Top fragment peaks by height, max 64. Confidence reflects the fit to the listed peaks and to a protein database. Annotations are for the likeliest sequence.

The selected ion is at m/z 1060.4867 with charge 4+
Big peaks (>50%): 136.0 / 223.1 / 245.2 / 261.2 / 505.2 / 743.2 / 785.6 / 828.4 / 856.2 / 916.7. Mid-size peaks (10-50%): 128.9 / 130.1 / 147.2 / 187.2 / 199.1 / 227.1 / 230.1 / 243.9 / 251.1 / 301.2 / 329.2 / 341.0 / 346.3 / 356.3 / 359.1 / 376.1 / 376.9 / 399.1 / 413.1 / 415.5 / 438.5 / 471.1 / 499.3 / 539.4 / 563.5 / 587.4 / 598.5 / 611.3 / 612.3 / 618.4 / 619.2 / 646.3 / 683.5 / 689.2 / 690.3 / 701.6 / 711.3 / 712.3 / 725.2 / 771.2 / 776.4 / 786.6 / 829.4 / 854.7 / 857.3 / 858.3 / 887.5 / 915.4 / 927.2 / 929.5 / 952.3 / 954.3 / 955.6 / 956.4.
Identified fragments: 136.0 Imm-Y, 147.2 y1, 227.1 b2-H2O, 245.2 b2, 261.2 y2, 376.1 y3, 505.2 y4, 611.3 b5-H2O, 612.3 b5-NH3, 618.4 y5, 689.2 y6, 725.2 b6-H2O, 743.2 b6, 856.2 b7, 857.3 b7 13C, 915.4 y8, 916.7 y16^2+, 952.3 y17^2+, 955.6 b8
What it could be:
* EDIRDNIVSYNDEGGGEEDTQAFDIGTLRNPEAIEDNK (probable, 90%)
Error: +0.4 ppm
Intensity explained: 40%
Backbone bonds with an ion: 13 of 37
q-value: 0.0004
Observed mass: 4237.918 Da

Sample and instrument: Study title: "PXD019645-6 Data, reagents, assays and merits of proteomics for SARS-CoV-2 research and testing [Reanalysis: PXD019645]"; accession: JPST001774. The proteins were cleaved with trypsin. The mass spectrometer was Orbitrap Fusion Lumos. The fragment scans are low resolution (about ±0.5 m/z).